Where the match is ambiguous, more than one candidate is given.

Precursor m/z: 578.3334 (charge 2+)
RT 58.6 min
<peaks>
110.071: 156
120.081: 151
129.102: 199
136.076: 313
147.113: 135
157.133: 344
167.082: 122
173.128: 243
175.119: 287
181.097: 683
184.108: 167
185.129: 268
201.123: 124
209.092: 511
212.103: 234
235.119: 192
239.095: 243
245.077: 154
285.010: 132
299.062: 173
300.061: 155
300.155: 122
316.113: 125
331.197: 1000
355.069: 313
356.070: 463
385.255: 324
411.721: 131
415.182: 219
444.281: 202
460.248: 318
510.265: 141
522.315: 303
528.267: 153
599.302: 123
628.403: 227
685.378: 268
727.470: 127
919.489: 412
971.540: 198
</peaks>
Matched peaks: 147.113 y1 +K | 331.197 y3 +PS | 444.281 y4 +I | 628.403 y6 +AI | 727.470 y7 +V | 971.540 y9 +DE | 185.129 b2 +IA | 300.155 b3 +D | 528.267 b5 +EV | 599.302 b6 +A | 129.102 y1-H2O | 157.133 a2 | 316.113 internal ADE | 415.182 internal ADEV
Candidate sequences:
1) IADEVAIIPSK, probability 0.99
PTMs: none; Molecular formula: C52H90N12O17; Calculated monoisotopic mass: 1154.6547 Da; Error: -2.1 ppm; Bonds covered: 8 of 10; Observed mass: 1154.652 Da; Order taken from the database: I1-A2, P9-S10

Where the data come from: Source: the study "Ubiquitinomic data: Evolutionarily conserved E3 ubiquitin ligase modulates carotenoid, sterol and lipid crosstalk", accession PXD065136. This sample is of Phaffia rhodozyma origin. The sample: strain: CBS 6938; material: cells; time: 12 h culture; extract: K-ε-GG ubiquitin remnant peptide enrichment. Enzyme used for proteolysis: trypsin. Instrument: Q Exactive HF-X, HCD.